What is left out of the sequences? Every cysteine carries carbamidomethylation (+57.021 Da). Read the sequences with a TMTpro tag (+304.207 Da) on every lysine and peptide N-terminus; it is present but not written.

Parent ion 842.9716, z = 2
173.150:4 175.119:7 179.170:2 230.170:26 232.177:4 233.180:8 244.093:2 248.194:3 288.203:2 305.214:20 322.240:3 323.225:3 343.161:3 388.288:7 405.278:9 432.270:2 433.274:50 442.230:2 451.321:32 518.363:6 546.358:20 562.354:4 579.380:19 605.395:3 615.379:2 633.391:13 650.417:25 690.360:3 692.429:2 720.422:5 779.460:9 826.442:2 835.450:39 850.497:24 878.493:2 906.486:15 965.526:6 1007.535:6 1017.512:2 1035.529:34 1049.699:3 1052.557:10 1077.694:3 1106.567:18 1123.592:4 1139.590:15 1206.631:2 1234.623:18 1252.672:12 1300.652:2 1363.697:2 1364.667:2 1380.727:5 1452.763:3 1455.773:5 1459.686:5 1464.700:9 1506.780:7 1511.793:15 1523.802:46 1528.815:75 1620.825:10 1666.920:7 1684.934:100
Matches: {"QLSSDAEAQK": "99%"}
Mods: only the fixed ones
Calculated mass: 1683.9289 Da
Explained intensity: 65%
Backbone bonds with an ion: 9 of 9
Order taken from the database: none
Identified fragments:
305.214,cleaved tag
405.278,a1+
433.274,b1+
451.321,y1+
518.363,a2+
546.358,b2+
562.354,y2-NH3+
579.380,y2+
605.395,a3+
615.379,b3-H2O+
633.391,b3+
650.417,y3+
692.429,a4+
720.422,b4+
779.460,y4+
835.450,b5+
850.497,y5+
878.493,a6+
906.486,b6+
965.526,y6+
1007.535,a7+
1017.512,b7-H2O+
1035.529,b7+
1052.557,y7+
1106.567,b8+
1139.590,y8+
1206.631,a9+
1234.623,b9+
1252.672,y9+
1684.934,p+

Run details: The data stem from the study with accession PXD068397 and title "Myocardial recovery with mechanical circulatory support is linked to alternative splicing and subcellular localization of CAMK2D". The biological source of the sample is Homo sapiens. Peptides were generated by digestion with trypsin. Mass spectrometer used: Q Exactive HF-X. Note that fragments of known charge are reported as if singly charged.